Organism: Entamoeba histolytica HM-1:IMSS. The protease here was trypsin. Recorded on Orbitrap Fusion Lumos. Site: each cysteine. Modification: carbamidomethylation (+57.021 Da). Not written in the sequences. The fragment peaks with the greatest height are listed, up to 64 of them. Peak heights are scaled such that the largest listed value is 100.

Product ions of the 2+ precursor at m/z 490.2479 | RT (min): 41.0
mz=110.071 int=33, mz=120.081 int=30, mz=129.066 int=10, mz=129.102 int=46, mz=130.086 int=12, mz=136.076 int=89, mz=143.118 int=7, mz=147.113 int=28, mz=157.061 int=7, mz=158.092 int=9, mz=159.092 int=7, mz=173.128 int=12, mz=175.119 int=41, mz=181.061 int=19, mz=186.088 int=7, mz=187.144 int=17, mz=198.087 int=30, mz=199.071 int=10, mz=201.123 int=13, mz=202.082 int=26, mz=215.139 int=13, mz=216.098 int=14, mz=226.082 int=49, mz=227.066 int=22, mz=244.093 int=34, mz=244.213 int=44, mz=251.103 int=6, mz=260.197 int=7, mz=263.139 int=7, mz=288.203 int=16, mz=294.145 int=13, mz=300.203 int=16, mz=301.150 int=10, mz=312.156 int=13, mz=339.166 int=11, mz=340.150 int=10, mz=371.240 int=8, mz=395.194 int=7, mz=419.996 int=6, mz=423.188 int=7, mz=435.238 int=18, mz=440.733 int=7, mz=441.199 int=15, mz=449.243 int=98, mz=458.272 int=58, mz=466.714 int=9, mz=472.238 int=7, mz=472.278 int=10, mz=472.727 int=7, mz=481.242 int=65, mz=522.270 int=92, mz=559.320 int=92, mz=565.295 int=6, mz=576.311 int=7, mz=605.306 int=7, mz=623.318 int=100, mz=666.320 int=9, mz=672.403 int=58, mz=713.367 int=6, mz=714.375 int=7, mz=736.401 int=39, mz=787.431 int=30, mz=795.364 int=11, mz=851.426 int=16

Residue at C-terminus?
Arginine, R.

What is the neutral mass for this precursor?
Neutral mass = 2 × (m/z − 1.00728) = 978.481 Da.

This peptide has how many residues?
8 residues.

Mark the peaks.
175.12 [y(1)]; 288.20 [y(2)]; 435.24 [y(3)]; 522.27 [y(4)]; 623.32 [y(5)]; 736.40 [y(6)]; 851.43 [y(7)]; 244.09 [b(2)]; 158.09 [y(1)-NH3]; 371.24 [y(3)-CH4SO]; 458.27 [y(4)-CH4SO]; 559.32 [y(5)-CH4SO]; 605.31 [y(5)-H2O]; 672.40 [y(6)-CH4SO]; 787.43 [y(7)-CH4SO]; 226.08 [b(2)-H2O]; 227.07 [b(2)-NH3]; 339.17 [b(3)-H2O]; 340.15 [b(3)-NH3]; 441.20 [b(4)-NH3]; 216.10 [a(2)]; 481.24 [p-H2O^2]

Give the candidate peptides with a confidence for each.
QDLTSM[Oxidation]LR (near certain, 99%)

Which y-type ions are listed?
y1, y2, y3, y4, y5, y6 and y7.